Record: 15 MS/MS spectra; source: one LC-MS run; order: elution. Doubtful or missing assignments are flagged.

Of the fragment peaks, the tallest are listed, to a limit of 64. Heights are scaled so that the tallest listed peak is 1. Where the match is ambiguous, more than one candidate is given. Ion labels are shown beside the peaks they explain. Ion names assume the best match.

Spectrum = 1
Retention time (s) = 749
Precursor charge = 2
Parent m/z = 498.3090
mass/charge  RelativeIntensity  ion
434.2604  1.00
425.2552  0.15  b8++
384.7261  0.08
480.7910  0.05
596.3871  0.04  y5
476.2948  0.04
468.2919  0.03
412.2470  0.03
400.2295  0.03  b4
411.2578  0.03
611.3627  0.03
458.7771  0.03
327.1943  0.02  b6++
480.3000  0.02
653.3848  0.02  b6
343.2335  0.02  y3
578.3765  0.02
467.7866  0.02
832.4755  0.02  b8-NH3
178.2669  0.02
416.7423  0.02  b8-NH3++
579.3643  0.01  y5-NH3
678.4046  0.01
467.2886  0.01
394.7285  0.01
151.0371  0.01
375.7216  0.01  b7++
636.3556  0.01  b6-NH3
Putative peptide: ATARPRPVK
Probability: 0.85
Not ruled out: none close

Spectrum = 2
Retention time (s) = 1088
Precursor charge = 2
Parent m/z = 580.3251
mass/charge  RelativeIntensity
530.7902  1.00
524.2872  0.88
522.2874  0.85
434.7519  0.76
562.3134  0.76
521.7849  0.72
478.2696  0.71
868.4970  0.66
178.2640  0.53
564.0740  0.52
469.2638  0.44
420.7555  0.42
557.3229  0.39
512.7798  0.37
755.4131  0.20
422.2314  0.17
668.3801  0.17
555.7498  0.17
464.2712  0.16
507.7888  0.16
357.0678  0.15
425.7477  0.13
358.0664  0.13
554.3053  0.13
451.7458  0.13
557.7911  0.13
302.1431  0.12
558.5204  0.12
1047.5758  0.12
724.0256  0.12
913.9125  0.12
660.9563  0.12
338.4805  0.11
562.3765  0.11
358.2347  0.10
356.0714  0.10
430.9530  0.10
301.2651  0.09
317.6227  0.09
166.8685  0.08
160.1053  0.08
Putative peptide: no peptide assigned

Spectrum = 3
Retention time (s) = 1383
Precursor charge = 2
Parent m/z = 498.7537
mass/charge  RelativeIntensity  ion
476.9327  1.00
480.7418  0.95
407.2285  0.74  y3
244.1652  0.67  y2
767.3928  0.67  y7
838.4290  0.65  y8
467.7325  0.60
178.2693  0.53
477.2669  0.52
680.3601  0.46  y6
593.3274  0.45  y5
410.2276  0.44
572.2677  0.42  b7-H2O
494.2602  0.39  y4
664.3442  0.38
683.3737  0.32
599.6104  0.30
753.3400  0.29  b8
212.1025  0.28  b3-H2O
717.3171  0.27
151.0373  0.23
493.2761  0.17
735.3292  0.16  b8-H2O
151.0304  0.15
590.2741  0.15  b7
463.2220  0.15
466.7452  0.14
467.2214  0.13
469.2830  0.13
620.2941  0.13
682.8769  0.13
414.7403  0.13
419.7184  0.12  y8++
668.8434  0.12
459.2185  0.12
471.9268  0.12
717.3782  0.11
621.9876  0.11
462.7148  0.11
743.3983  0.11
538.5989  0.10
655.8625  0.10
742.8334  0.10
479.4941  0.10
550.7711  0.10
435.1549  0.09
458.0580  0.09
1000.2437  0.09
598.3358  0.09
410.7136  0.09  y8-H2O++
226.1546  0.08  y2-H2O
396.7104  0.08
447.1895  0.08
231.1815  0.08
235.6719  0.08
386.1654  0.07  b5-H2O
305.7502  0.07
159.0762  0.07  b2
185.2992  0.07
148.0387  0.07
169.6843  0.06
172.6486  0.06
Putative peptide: GTASSVSYPK
Probability: 0.99
Not ruled out: none close

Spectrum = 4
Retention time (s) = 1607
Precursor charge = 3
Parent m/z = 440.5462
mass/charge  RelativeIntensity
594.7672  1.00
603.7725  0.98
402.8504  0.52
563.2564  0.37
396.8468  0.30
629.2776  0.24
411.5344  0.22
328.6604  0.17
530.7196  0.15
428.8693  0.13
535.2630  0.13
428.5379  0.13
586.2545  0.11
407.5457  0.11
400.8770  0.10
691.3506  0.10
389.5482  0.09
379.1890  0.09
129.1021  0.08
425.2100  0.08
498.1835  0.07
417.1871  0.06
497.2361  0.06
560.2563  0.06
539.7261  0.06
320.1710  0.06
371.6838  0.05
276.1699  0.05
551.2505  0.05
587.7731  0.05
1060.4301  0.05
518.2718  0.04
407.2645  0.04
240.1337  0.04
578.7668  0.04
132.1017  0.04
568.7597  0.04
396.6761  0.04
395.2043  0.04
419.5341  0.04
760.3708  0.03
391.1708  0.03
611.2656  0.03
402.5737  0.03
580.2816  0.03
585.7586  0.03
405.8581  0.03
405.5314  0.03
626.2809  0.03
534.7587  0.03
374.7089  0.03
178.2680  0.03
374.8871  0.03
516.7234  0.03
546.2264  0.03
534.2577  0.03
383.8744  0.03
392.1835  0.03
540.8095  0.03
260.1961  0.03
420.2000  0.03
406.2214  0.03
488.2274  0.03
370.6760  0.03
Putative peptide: not identified

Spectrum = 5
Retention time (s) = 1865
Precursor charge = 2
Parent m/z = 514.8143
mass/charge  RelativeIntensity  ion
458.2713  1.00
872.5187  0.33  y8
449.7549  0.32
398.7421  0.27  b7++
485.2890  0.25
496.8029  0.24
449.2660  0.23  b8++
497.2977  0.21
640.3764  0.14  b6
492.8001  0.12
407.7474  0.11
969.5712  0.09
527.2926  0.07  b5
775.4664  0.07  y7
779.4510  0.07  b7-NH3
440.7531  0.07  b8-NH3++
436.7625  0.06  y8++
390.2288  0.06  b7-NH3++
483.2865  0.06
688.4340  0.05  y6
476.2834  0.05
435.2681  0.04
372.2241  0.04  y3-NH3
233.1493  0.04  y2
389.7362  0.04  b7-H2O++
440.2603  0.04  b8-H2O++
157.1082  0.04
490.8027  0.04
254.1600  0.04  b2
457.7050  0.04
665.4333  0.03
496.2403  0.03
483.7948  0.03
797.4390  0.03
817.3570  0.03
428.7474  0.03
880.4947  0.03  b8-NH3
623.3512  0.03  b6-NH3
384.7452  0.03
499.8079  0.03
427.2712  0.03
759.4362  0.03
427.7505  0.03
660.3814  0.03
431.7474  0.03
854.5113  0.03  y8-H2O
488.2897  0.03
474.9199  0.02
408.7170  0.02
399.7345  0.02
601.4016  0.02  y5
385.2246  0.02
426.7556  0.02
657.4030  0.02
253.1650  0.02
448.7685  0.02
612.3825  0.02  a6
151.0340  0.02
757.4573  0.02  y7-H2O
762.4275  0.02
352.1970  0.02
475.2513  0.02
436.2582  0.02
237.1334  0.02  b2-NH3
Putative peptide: RPSSVLRTL
Probability: 0.99
Not ruled out: none close

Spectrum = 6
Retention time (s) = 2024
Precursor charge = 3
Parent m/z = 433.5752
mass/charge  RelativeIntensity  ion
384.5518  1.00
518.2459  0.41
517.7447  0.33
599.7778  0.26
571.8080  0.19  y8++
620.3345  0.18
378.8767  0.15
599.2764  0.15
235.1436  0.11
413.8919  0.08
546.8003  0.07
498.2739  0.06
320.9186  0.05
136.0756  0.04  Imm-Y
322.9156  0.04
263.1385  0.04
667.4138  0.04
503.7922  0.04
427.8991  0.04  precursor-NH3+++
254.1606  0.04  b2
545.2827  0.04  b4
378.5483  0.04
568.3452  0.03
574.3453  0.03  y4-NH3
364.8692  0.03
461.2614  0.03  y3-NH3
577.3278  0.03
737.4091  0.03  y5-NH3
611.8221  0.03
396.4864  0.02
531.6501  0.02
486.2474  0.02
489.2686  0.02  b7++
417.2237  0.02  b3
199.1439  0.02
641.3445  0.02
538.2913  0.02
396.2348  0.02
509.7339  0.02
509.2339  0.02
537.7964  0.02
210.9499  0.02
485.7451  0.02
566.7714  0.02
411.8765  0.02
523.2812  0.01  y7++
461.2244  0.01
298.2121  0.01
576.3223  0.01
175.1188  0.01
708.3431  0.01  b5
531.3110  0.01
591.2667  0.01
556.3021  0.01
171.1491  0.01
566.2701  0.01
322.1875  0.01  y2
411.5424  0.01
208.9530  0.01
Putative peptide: RPYQYLRRF
Probability: 0.90
Not ruled out: none close

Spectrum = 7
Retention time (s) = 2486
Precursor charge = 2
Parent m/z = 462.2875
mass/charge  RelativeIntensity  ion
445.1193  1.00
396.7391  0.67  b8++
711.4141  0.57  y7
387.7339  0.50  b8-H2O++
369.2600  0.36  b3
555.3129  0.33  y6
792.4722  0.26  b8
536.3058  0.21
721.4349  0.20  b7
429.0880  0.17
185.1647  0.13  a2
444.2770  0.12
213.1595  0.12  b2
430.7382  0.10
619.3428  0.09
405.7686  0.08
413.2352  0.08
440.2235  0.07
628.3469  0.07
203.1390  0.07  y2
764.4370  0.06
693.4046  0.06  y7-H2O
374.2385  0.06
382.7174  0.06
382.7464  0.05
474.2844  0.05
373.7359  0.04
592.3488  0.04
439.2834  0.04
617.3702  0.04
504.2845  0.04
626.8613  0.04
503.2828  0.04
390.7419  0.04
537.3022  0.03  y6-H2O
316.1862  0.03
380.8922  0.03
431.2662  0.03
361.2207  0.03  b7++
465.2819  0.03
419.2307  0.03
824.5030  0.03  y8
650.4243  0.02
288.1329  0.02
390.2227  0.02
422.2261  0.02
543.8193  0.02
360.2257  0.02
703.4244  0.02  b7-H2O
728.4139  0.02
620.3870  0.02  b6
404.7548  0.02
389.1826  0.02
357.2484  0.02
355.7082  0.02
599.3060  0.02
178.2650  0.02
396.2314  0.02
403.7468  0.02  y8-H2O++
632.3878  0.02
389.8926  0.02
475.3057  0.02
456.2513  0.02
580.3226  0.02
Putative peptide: VLRPPGTAL
Probability: 0.95
Not ruled out: none close

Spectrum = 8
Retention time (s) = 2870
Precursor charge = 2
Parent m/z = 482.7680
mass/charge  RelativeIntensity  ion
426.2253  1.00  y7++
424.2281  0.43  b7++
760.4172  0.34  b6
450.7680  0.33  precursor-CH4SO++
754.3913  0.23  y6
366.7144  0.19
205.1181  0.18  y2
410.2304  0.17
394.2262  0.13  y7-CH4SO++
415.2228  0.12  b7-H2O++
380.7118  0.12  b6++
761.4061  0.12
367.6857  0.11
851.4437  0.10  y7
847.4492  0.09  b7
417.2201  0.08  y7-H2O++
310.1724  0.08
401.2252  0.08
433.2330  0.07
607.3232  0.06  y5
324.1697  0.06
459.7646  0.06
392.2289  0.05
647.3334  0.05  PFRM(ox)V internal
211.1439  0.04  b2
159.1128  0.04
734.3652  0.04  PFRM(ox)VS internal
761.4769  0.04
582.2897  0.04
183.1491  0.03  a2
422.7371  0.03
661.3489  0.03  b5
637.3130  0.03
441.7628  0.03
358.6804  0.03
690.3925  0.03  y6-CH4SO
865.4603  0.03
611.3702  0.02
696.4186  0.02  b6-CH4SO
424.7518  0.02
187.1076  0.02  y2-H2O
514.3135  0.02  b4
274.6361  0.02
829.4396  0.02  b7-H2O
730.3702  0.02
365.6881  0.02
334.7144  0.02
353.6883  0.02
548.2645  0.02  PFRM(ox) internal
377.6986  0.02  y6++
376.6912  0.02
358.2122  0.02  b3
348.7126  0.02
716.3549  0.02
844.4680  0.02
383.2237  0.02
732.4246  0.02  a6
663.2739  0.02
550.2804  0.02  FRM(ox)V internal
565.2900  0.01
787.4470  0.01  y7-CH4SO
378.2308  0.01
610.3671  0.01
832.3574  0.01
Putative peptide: LPFRM(ox)VSV
Probability: 0.99
Not ruled out: none close

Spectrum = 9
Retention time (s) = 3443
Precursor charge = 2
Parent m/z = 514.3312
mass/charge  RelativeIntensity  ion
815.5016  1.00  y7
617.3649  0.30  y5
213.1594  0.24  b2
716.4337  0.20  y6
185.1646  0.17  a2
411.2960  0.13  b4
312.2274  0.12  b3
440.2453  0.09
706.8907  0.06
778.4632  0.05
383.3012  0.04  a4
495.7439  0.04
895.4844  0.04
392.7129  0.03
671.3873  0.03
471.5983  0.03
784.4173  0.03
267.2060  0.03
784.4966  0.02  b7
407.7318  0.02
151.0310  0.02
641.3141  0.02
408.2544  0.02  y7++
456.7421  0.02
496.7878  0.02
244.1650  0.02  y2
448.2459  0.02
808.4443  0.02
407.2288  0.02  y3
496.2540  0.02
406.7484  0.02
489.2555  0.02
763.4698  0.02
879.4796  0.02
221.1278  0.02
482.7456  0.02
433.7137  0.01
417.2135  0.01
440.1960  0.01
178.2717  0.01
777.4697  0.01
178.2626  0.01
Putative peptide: LVVVPLYPK
Probability: 0.98
Not ruled out: none close

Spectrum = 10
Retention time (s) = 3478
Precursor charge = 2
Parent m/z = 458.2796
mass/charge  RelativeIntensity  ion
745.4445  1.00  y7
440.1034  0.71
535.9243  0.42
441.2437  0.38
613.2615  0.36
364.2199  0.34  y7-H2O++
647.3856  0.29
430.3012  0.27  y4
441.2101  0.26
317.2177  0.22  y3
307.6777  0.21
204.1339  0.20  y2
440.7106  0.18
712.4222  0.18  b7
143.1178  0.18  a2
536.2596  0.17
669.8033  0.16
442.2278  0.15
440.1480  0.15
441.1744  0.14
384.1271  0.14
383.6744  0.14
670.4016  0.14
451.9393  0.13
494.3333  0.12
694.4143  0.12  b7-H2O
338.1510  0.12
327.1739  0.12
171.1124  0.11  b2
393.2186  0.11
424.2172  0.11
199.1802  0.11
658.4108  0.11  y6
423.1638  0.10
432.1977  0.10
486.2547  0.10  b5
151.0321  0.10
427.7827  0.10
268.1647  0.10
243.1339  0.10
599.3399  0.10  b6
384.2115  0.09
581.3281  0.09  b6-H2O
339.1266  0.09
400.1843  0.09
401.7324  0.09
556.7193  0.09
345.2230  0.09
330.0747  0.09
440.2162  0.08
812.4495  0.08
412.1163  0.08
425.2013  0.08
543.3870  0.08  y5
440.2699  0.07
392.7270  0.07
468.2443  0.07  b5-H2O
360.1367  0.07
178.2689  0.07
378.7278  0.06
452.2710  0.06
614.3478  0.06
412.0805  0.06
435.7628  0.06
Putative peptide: GLSDIILGK
Probability: 0.60
Not ruled out: AVSDLLKAV (0.30)
Different peptides fit this precursor.

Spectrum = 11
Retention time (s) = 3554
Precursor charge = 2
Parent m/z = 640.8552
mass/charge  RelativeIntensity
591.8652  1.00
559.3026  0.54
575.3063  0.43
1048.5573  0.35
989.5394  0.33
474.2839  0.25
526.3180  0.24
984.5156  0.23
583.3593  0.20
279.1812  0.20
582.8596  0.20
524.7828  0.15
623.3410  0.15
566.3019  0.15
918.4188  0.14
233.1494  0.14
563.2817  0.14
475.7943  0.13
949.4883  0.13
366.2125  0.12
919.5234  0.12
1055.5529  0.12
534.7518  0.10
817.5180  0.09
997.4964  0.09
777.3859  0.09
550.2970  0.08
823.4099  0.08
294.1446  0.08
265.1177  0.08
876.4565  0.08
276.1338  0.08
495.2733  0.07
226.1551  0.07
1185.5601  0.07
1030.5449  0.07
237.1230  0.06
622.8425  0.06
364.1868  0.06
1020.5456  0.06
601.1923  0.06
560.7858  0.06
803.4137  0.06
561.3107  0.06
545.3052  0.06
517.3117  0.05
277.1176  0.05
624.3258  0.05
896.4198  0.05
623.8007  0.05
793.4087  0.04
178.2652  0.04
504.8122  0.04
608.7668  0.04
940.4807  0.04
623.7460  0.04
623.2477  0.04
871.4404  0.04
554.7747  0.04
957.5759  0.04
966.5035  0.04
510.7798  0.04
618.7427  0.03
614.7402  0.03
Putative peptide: unassigned

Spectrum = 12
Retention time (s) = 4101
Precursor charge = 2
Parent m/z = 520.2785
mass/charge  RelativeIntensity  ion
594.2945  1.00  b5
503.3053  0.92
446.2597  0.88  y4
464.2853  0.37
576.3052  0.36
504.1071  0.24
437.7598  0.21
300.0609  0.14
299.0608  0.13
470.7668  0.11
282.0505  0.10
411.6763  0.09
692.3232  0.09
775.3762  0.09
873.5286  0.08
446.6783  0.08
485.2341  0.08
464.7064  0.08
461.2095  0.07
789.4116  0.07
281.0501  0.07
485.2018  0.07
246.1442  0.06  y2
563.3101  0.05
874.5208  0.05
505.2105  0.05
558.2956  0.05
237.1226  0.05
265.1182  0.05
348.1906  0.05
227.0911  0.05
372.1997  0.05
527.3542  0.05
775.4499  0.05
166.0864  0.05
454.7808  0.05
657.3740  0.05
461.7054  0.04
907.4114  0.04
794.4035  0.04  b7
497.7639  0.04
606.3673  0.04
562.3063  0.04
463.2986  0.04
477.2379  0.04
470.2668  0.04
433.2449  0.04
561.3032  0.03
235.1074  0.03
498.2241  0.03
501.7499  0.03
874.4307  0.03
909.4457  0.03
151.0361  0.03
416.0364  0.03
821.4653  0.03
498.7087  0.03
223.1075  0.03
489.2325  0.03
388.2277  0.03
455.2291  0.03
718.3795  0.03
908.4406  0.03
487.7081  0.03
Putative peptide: IYM(ox)GITVNL
Probability: 0.30
Not ruled out: none close

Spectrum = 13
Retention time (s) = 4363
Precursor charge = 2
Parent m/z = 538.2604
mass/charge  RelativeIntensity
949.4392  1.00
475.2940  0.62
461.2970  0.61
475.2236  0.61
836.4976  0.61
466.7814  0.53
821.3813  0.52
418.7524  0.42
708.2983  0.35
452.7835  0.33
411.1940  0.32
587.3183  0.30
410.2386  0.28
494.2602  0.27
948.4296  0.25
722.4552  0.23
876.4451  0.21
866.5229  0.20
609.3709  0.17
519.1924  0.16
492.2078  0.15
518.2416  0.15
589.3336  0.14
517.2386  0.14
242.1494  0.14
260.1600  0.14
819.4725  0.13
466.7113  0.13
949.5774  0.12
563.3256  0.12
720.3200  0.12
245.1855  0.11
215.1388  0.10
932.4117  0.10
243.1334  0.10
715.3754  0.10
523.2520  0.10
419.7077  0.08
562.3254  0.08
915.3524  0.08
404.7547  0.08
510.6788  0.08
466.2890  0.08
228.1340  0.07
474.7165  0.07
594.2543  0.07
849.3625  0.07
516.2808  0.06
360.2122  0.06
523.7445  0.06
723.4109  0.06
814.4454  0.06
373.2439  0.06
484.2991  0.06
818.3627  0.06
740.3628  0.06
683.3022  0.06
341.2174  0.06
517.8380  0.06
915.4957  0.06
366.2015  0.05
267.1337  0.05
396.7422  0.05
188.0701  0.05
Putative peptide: no peptide assigned

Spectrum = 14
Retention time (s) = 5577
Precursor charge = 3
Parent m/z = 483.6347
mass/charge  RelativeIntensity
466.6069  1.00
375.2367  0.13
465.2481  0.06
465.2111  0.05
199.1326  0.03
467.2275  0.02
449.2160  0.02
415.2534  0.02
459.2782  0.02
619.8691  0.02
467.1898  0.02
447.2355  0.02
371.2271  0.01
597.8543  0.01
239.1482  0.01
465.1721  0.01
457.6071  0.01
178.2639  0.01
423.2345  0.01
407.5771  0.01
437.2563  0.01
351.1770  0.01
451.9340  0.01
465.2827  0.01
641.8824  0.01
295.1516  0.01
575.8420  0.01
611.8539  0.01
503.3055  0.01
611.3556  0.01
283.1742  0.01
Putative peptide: not identified

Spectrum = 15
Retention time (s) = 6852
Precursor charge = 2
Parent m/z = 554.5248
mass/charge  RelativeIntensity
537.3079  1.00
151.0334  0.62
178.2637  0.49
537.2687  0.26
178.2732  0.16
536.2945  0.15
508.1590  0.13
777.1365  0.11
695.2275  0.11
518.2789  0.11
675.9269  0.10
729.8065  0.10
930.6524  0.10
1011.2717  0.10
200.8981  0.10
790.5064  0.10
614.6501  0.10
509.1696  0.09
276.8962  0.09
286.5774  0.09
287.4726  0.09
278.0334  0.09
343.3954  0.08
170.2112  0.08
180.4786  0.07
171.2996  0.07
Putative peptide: unidentified

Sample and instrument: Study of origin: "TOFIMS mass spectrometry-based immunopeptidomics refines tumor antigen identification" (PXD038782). The sample is from Homo sapiens. Experimental condition: extract: HLA ligand immunoaffinity purification; method: Orbitrap Fusion Lumos DDA. Enzyme: none (no digestion step). For these spectra the fragmentation method was CID.